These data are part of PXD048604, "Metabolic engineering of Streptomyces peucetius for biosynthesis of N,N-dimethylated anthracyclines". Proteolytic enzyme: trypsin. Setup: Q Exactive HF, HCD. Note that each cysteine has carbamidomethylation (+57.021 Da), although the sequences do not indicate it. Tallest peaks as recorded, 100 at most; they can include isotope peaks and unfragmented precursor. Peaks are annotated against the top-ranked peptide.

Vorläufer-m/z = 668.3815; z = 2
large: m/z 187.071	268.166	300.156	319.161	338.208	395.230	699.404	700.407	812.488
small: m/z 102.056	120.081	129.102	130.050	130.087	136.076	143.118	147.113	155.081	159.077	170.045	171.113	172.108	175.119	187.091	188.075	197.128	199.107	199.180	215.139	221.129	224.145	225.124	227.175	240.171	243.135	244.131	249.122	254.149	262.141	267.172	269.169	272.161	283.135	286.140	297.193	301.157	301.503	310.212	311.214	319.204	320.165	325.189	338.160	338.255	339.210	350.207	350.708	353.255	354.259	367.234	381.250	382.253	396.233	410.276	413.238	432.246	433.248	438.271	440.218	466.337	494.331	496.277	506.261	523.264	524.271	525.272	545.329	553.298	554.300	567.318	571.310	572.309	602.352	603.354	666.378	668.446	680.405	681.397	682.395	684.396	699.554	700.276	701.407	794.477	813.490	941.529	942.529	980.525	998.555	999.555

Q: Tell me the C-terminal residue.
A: The residue is lysine (K).

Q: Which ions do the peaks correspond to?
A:
102.06: imm. E
129.10: y1-H2O
130.09: y1-NH3
143.12: int(LG-CO)
147.11: y1
155.08: int(PG)
159.08: int(GE-CO)
171.11: int(LG)
187.07: int(GE)
188.08: int(GE) M+1
197.13: a2
199.18: int(LL-CO)
215.14: int(EL-CO)
225.12: b2
227.18: int(LL)
243.14: int(EL)
244.13: y2-H2O
262.14: y2
268.17: int(LPG)
269.17: int(LPG) M+1
286.14: int(IGD)
300.16: int(LGE)
301.16: int(LGE) M+1
310.21: a3
311.21: a3 M+1
319.16: y3
320.17: y3 M+1
338.21: b3
339.21: b3 M+1
350.21: y7++
350.71: y7++ M+1
367.23: a4
381.25: int(LPGL)
382.25: int(LPGL) M+1
395.23: b4
396.23: b4 M+1
413.24: int(LLGE)
432.25: y4
433.25: y4 M+1
438.27: int(PGLIG)
496.28: a5
506.26: b5-H2O
524.27: b5
525.27: b5 M+1
545.33: y5
553.30: int(PGLIGD)
554.30: int(PGLIGD) M+1
602.35: y6
603.35: y6 M+1
681.40: y7-H2O
682.40: y7-H2O M+1
699.40: y7
700.41: y7 M+1
701.41: y7 M+2
794.48: y8-H2O
812.49: y8
813.49: y8 M+1
941.53: y9
942.53: y9 M+1
998.56: y10
999.56: y10 M+1

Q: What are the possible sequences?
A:
- (pyro)-QLLGELPGLIGDK (prob. 99%)